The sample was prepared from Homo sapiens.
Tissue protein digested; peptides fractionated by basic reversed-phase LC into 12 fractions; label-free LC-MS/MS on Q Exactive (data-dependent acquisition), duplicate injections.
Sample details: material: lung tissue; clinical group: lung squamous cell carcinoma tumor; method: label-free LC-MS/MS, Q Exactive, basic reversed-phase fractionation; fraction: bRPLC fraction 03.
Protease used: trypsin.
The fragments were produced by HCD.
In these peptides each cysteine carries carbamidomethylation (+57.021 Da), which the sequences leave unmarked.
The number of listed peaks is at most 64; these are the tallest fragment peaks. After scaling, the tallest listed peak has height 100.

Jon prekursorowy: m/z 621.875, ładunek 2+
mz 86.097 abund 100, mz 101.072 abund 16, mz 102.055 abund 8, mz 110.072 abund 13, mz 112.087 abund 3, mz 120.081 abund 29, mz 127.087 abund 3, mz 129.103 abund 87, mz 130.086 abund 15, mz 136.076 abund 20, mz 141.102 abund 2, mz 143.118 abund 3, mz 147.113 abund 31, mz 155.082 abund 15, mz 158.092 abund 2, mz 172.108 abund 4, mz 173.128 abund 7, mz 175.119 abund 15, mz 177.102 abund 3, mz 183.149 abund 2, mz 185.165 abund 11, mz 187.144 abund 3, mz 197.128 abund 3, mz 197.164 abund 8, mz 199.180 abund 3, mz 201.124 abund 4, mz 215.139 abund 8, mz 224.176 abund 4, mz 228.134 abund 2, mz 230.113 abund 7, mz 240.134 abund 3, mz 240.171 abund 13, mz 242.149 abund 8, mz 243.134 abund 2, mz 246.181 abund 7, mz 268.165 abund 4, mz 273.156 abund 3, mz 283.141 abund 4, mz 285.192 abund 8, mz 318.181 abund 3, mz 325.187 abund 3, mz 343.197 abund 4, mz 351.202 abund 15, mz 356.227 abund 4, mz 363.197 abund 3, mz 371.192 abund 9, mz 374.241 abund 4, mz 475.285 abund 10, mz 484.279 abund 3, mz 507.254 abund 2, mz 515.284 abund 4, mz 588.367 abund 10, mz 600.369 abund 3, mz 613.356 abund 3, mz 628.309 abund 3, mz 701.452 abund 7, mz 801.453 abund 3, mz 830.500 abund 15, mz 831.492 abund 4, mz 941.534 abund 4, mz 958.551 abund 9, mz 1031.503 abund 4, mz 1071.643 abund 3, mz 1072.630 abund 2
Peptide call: (carb)-KIQEILTQVK
Confidence: 0.99
Lower-ranked matches: nothing close
Formula: C55H99N15O17; Calculated monoisotopic mass: 1241.7343 Da; Bonds covered: 9 of 9; From protein: Insulin-like growth factor 2 mRNA-binding protein 3 (IGF2BP3, O00425); Organism: Homo sapiens; Measured neutral mass: 1241.735 Da
Fragment assignments: 86.097 [imm. L/I]; 129.103 [y1-H2O]; 147.113 [y1]; 101.072 [imm. Q]; 130.086 [y1-NH3]; 830.500 [y7]; 475.285 [y4]; 588.367 [y5]; 958.551 [y8]; 371.192 [internal IQE]; 102.055 [imm. E]; 285.192 [b2]; 246.181 [y2]; 701.452 [y6]; 343.197 [internal LTQ]; 268.165 [b2-NH3]; 374.241 [y3]; 356.227 [y3-H2O]; 172.108 [b1]; 941.534 [y8-NH3]; 325.187 [internal LTQ-H2O]; 1071.643 [y9]; 613.356 [prec-NH3++]; 484.279 [internal IQEI]